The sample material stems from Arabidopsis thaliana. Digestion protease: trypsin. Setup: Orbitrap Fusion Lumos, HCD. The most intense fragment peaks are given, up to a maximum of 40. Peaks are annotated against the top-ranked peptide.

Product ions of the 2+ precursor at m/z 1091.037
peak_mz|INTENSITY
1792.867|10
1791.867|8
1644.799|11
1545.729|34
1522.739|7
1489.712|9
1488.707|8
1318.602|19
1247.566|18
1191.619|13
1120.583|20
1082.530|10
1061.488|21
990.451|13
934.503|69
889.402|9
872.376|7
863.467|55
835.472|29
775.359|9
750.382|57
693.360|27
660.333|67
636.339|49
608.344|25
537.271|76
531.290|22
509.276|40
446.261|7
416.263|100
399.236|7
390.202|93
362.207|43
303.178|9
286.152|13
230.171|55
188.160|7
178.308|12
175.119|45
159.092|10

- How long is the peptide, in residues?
  The peptide is 17 residues long.

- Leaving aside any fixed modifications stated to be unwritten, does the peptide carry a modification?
  Yes, specifically a TMT 6/10/11-plex tag on the N-terminus and carbamidomethylation on C1.

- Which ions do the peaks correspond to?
  175.119 -> y1 +R, 303.178 -> y2 +Q, 416.263 -> y3 +L, 531.290 -> y4 +D, 660.333 -> y5 +E, 775.359 -> y6 +D, 889.402 -> y7 +N, 990.451 -> y8 +T, 1061.488 -> y9 +A, 1247.566 -> y10 +W, 1318.602 -> y11 +A, 1488.707 -> y13 +GL, 1545.729 -> y14 +G, 1644.799 -> y15 +V, 1791.867 -> y16 +F, 390.202 -> b1 +[+229.1629]-C[+57.0215], 537.271 -> b2 +F, 636.339 -> b3 +V, 693.360 -> b4 +G, 750.382 -> b5 +G, 863.467 -> b6 +L, 934.503 -> b7 +A, 1120.583 -> b8 +W, 1191.619 -> b9 +A, 286.152 -> y2-NH3, 399.236 -> y3-NH3, 872.376 -> y7-NH3, 362.207 -> a1, 509.276 -> a2, 608.344 -> a3, 835.472 -> a6, 1082.530 -> prec-NH3++, 159.092 -> imm W, 230.171 -> intact tag, 1489.712 -> y13 M+1, 1792.867 -> y16 M+1

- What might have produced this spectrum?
  [+229.1629]-C[+57.0215]FVGGLAWATNDEDLQR [secure]

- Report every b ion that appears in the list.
  b1, b2, b3, b4, b5, b6, b7, b8 and b9.

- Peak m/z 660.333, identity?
  The identity of the m/z 660.333 peak is y5: the last 5 residues (EDLQR), charge 1+.